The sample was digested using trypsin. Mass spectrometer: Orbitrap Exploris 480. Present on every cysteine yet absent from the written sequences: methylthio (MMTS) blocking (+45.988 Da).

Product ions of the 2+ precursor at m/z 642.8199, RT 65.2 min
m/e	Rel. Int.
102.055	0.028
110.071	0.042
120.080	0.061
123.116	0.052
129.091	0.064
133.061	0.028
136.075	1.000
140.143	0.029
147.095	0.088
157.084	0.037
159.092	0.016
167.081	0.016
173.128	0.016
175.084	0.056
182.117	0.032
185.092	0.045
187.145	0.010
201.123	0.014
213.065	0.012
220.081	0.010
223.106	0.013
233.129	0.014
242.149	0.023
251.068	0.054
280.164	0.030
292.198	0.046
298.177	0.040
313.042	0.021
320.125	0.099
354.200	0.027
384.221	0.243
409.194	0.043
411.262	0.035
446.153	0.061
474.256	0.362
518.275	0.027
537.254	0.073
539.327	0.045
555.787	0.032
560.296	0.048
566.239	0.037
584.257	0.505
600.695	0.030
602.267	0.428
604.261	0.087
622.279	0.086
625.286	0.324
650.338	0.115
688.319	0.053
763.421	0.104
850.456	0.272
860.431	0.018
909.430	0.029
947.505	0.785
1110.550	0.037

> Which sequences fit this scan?
SSYPSLLQCLK
Confidence in the match: firm, 99%

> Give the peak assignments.
immonium Y (136.075); int. PS-H2O (167.081); int. SL-CO (173.128); int. PS (185.092); int. SL (201.123); int. LQ (242.149); int. PSL-H2O (280.164); int. PSL (298.177); b3-H2O (320.125); y3 (409.194); int. PSLL (411.262); y8²⁺ (474.256); y4 (537.254); y9²⁺ (555.787); y5 (650.338); int. PSLLQC (688.319); y6 (763.421); y7 (850.456); y8 (947.505)

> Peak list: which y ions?
y3, y4, y5, y6, y7, y8 and y9.

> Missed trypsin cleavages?
No missed cleavages.